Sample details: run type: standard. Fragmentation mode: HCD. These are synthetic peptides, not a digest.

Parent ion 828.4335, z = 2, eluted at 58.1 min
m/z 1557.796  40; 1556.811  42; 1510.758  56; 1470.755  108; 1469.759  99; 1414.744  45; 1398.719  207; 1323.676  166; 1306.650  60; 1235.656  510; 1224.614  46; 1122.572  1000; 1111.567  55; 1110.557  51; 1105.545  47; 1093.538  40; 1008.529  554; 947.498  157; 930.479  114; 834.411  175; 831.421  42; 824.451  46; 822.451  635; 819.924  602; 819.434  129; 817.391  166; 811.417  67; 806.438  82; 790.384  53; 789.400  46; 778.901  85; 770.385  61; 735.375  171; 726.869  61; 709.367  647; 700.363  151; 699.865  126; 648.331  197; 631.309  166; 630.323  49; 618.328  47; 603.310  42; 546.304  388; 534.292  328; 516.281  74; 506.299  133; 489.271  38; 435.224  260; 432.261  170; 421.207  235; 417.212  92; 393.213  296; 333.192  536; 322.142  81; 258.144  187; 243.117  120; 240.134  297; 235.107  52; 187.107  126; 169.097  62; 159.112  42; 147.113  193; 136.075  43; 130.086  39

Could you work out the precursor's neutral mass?
1654.852 Da, calculated as (m/z − 1.00728) × 2.

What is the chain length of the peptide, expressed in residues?
Residues: 13.

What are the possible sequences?
VSAYLNWIYNVWK - 99%

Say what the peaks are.
  130.086 y1-NH3
  136.075 Imm-Y
  147.113 y1
  159.112 a2
  169.097 b2-H2O
  187.107 b2
  235.107 internal AY
  240.134 b3-H2O
  258.144 b3
  322.142 internal SAY
  333.192 y2
  393.213 a4
  421.207 b4
  432.261 y3
  435.224 internal SAYL
  506.299 a5
  516.281 b5-H2O
  534.292 b5
  546.304 y4
  618.328 y9^2+
  630.323 b6-H2O
  631.309 b6-NH3
  648.331 b6
  699.865 y10^2+
  700.363 y10^2+ 13C
  709.367 y5
  726.869 y11-NH3^2+
  735.375 y11^2+
  770.385 y12-NH3^2+
  778.901 y12^2+
  817.391 b7-NH3
  819.434 precursor-H2O^2+
  819.924 precursor-NH3^2+
  822.451 y6
  834.411 b7
  930.479 b8-NH3
  947.498 b8
  1008.529 y7
  1093.538 b9-NH3
  1105.545 y8-NH3
  1110.557 b9
  1111.567 b9 13C
  1122.572 y8
  1224.614 b10
  1235.656 y9
  1306.650 b11-NH3
  1323.676 b11
  1398.719 y10
  1469.759 y11
  1470.755 y11 13C